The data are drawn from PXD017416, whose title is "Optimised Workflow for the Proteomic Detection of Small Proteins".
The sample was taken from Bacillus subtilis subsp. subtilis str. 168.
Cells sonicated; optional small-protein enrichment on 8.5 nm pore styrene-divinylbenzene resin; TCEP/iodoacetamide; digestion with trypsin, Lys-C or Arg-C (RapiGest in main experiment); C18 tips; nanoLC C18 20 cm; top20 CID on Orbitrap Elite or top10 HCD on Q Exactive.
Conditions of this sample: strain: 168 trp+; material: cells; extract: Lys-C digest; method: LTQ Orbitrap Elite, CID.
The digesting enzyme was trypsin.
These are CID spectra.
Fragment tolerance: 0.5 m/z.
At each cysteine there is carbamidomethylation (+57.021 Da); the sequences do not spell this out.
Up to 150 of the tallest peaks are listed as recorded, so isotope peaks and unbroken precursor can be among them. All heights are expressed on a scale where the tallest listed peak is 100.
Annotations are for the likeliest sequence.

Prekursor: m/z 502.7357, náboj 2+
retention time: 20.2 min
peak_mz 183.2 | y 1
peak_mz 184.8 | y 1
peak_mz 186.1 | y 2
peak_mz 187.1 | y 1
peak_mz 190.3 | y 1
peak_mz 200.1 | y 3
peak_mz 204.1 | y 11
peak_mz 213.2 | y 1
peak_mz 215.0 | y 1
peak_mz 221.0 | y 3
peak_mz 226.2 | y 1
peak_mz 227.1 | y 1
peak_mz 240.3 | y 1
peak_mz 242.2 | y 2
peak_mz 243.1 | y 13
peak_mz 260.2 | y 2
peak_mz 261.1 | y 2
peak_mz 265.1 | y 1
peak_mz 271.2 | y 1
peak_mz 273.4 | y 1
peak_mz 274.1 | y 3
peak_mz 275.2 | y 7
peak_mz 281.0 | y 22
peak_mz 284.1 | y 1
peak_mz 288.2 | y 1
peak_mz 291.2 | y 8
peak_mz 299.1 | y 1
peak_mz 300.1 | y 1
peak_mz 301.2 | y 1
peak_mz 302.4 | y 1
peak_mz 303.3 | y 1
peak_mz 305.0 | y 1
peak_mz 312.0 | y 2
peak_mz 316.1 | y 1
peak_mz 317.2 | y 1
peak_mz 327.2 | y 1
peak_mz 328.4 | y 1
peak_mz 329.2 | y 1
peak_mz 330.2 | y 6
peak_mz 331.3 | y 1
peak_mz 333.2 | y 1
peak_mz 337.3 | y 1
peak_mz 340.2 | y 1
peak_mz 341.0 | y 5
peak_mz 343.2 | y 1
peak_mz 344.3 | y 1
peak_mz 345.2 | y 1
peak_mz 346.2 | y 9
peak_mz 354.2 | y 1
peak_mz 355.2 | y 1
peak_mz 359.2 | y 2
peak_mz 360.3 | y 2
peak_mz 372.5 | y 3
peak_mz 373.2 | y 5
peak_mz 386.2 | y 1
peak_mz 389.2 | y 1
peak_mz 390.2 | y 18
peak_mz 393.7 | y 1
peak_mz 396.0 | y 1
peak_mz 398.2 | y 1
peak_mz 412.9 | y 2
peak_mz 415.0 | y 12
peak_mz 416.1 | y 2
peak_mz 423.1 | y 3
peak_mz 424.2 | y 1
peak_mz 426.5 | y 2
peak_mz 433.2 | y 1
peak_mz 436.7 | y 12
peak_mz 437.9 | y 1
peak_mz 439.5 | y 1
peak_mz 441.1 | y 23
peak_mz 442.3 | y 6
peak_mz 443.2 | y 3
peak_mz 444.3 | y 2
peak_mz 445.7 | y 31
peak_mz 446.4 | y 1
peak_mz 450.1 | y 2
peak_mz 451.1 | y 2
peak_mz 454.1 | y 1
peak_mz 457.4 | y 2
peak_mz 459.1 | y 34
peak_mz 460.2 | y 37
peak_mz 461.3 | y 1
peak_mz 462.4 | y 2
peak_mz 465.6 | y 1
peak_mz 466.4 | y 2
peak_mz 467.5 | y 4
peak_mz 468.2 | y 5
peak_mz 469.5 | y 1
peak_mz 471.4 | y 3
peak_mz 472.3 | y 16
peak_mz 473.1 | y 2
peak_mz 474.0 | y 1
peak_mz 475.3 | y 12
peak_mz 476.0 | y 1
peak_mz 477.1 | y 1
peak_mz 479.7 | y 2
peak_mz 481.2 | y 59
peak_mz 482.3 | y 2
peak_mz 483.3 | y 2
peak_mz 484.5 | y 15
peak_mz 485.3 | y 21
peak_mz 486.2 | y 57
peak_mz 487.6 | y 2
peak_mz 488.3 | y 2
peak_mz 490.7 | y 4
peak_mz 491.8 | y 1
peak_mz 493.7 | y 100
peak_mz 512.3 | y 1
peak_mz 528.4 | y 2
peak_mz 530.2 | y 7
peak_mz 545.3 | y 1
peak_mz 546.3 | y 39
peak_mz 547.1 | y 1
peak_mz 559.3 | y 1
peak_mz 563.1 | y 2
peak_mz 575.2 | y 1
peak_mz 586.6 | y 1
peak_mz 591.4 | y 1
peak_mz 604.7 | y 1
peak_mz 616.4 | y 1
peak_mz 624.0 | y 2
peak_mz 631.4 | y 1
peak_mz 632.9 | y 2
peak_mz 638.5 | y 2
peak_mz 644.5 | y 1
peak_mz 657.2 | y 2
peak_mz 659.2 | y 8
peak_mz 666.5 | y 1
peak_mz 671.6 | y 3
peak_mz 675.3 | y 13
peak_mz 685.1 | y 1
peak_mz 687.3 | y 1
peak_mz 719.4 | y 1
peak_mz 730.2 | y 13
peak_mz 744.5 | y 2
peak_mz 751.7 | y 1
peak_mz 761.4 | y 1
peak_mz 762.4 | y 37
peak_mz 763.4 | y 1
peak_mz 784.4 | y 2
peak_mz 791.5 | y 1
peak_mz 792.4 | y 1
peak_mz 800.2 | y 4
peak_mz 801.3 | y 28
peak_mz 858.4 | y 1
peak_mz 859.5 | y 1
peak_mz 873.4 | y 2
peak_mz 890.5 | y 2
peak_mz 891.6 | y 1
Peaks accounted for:
| m/z | ion |
|---|---|
| 204.1 | y2 |
| 243.1 | b2 |
| 275.2 | y3 |
| 330.2 | b3 |
| 346.2 | y4 |
| 436.7 | y9-H2O(2+) |
| 441.1 | b4-H2O |
| 445.7 | y9(2+) |
| 459.1 | b4 |
| 475.3 | y5 |
| 493.7 | precursor-H2O(2+) |
| 530.2 | b5 |
| 546.3 | y6 |
| 547.1 | y6 M+1 |
| 659.2 | b6 |
| 675.3 | y7 |
| 730.2 | b7 |
| 762.4 | y8 |
| 763.4 | y8 M+1 |
| 801.3 | b8 |
Putative peptide: (carb)-AQSEAEAAGK
Est. probability: 90%
Modifications: carbamylation on the N-terminus; Chemical formula: C39H65N13O18; Monoisotopic mass: 1003.4571 Da; Mass error: -0.2 ppm; Share of listed intensity explained: 47%; Bonds covered: 8 of 9; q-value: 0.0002; Source protein: Isocitrate dehydrogenase [NADP] (icd, P39126); Location: 269-278; Taxon: Bacillus subtilis; Neutral mass: 1003.457 Da; Stretches of unproven order: G9-K10